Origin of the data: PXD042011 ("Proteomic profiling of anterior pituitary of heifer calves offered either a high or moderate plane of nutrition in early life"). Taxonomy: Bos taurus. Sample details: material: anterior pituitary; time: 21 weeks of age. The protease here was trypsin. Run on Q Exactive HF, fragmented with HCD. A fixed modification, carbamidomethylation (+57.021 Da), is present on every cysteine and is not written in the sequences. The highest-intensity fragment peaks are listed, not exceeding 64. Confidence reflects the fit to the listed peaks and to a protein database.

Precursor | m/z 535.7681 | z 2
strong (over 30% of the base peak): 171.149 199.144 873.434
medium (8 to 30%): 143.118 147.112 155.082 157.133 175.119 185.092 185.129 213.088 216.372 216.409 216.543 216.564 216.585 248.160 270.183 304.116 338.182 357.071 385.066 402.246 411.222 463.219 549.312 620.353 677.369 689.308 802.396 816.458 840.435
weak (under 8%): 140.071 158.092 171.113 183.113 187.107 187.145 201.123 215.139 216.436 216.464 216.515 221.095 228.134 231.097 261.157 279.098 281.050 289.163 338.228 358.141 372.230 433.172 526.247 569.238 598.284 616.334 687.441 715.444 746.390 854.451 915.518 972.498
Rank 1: ETYGAFLNR (99%)
Calculated mass: 1069.5193 Da
Mass error: +2.2 ppm
Intensity explained: 17%
Organism: Bos taurus
Neutral mass: 1069.522 Da
Assigned peaks:
y1-NH3: 158.092
y1: 175.119
b2-H2O: 213.088
b2: 231.097
y2: 289.163
y3: 402.246
b4-H2O: 433.172
y4: 549.312
y5: 620.353
y6: 677.369
y7: 840.435
Probable co-eluting peptide: VVAIYDYTK (2+), giving y1 147.112, b2 199.144, y2 248.160, b3 270.183, y3 411.222, y4 526.247, y6 802.396, y7 873.434, y8 972.498